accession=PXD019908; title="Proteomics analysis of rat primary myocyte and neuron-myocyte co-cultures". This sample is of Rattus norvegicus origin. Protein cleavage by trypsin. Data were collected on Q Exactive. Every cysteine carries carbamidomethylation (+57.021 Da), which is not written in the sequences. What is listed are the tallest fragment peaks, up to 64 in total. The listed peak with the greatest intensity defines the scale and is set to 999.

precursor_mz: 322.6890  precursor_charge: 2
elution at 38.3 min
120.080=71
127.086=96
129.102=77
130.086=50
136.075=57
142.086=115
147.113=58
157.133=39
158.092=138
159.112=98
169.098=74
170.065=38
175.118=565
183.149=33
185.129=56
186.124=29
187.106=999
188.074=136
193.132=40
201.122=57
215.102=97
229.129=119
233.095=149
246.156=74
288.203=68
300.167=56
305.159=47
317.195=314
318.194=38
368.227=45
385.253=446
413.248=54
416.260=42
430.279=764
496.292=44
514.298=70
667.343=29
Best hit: KGGGTPK (probable, 85%)
PTMs: none
Molecular formula: C27H49N9O9
Intensity explained: 7%
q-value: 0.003
Organism: Rattus norvegicus
Precursor neutral mass: 643.363 Da
Interpreted peaks:
120.080=71 unknown
127.086=96 unknown
129.102=77 y1-H2O+
130.086=50 y1-NH3+
136.075=57 unknown
142.086=115 unknown
147.113=58 y1+
157.133=39 unknown
158.092=138 unknown
159.112=98 unknown
169.098=74 b2-NH3+
170.065=38 unknown
175.118=565 unknown
183.149=33 unknown
185.129=56 unknown
186.124=29 b2+
187.106=999 unknown
188.074=136 unknown
193.132=40 unknown
201.122=57 unknown
215.102=97 unknown
229.129=119 unknown
233.095=149 unknown
246.156=74 unknown
288.203=68 unknown
300.167=56 b4+
305.159=47 unknown
317.195=314 unknown
318.194=38 unknown
368.227=45 unknown
385.253=446 unknown
413.248=54 unknown
416.260=42 unknown
430.279=764 unknown
496.292=44 unknown
514.298=70 unknown
667.343=29 unknown